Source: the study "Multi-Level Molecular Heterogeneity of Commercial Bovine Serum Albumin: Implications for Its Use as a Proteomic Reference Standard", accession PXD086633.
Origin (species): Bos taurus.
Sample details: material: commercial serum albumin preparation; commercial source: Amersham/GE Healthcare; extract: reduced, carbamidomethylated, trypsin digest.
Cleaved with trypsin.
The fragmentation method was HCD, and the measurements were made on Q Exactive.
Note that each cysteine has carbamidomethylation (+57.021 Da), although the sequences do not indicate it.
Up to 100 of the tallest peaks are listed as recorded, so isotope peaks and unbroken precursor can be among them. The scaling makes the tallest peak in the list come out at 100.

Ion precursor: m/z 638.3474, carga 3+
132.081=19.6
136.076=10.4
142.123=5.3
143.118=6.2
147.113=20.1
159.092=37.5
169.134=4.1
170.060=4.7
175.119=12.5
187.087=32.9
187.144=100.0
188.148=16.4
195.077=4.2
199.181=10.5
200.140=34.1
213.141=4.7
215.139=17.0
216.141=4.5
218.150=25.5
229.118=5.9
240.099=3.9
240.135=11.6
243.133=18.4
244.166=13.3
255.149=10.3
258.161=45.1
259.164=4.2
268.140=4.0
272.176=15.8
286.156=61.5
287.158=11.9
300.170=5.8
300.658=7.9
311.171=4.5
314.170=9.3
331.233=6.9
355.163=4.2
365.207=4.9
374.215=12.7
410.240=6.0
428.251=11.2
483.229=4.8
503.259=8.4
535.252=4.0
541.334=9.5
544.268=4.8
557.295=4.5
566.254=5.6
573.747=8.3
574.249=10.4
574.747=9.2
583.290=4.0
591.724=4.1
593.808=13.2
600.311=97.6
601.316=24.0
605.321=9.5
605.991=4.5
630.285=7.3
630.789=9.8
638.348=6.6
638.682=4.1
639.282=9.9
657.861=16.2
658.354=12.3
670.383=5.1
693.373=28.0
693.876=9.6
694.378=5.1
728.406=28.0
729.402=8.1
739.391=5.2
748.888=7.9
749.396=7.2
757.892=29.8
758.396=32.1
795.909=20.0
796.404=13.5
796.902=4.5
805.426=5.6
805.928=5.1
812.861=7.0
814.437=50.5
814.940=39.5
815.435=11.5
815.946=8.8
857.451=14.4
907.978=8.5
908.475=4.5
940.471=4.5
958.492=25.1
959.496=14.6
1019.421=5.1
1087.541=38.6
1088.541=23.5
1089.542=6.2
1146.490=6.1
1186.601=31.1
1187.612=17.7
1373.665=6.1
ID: VWLEAKVETEKPEQAR (99%)
Modified residues: none; Precursor mass error: +7.8 ppm; Explained intensity: 63%; From protein: Protein HP-20 homolog (Q2KIT0); Order not shown by the fragments: Q14-A15
Peak labels:
  600.311 y5
  286.156 b2
  814.437 y14^2
  258.161 a2
  814.940 y14^2 iso1
  1087.541 y9
  159.092 imm(W)
  200.140 int(AK)
  758.396 y13^2 iso1
  1186.601 y10
  757.892 y13^2
  693.373 y12^2
  728.406 y6
  958.492 y8
  601.316 y5 iso1
  1088.541 y9 iso1
  243.133 int(LE)
  1187.612 y10 iso1
  215.139 int(LE-CO)
  657.861 y11^2
  272.176 int(WL-CO)
  959.496 y8 iso1
  857.451 y7
  593.808 y10^2
  374.215 y3
  175.119 y1
  287.158 b2 iso1
  815.435 y14^2 iso2
  428.251 int(EAKV)
  693.876 y12^2 iso1
  605.321 y15^3
  314.170 int(LEA)
  503.259 y4
  300.658 y5^2
  748.888 y13-H2O^2
  749.396 y13-H2O^2 iso1
  638.348 precursor^3
  1089.542 y9 iso2
  229.118 int(VE)
  300.170 int(WL)
  805.426 y14-H2O^2
  805.928 y14-H2O^2 iso1
  694.378 y12^2 iso2
  544.268 y9^2
  216.141 int(LE-CO) iso1
  259.164 a2 iso1
  355.163 int(PEQ)
  638.682 precursor^3 iso1
  583.290 y5-NH3